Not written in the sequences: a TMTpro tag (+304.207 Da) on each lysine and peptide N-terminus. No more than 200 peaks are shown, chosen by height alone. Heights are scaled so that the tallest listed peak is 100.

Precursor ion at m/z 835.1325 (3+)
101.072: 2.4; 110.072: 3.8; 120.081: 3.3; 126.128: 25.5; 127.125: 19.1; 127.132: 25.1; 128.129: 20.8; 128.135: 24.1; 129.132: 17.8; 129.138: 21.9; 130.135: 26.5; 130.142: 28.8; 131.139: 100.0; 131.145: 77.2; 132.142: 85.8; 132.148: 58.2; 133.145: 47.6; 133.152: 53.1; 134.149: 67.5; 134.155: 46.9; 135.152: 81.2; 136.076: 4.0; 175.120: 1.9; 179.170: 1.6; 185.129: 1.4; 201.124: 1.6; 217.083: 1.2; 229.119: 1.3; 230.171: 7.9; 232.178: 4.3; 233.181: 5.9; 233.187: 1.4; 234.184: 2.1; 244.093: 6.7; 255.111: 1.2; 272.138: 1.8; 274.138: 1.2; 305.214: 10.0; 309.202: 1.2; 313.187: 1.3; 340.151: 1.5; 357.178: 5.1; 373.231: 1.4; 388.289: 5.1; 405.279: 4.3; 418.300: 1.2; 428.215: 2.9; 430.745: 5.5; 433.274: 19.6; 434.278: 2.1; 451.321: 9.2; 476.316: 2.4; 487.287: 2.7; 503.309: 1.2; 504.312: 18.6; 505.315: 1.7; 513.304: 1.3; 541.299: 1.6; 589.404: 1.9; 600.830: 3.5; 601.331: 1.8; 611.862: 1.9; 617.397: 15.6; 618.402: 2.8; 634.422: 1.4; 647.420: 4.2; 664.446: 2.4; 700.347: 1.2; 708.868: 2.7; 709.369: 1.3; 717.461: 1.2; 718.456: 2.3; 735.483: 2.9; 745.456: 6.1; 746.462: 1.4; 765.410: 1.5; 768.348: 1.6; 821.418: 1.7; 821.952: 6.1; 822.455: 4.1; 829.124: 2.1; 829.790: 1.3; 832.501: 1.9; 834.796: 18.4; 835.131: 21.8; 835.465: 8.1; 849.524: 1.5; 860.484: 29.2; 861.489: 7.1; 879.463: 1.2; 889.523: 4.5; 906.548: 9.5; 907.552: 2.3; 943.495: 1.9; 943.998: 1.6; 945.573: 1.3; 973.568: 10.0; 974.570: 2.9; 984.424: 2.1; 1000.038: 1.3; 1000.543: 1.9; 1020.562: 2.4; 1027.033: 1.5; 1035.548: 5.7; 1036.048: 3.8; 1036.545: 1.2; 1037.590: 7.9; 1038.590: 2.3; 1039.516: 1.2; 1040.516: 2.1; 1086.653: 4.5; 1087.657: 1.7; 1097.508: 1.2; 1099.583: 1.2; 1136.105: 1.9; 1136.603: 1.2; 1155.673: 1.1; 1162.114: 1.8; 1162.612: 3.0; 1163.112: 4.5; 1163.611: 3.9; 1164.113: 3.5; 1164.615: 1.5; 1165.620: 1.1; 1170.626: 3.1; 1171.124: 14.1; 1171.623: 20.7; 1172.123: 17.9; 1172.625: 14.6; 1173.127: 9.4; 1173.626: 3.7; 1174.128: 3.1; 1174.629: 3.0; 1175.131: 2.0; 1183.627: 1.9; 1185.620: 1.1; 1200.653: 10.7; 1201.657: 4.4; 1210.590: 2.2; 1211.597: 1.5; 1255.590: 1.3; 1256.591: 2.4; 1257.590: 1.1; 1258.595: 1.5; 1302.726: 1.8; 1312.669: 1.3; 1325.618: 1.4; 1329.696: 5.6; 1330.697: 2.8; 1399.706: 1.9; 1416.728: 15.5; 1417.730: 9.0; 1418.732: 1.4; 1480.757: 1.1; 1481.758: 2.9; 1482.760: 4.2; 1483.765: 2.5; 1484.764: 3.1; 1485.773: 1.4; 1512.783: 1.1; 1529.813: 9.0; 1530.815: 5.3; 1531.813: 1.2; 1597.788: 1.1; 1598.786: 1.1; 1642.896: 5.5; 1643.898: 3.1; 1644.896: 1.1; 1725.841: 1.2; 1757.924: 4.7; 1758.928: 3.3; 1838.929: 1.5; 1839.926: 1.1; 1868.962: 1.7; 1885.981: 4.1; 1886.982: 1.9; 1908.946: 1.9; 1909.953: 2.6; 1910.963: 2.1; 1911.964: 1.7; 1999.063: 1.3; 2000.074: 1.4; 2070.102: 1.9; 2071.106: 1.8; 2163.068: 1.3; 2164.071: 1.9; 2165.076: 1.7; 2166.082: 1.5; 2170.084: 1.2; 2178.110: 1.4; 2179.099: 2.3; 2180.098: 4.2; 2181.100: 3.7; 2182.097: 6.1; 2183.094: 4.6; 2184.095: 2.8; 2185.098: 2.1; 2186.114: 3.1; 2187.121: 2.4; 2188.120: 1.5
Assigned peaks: -
ID: unknown

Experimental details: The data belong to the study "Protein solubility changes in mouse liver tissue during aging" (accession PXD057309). Sampled organism(s): Mus musculus. Recorded for this sample: run type: fraction series; material: liver; fraction: 22. For digestion, trypsin was used. Data were collected with HCD fragmentation on Orbitrap Exploris 480.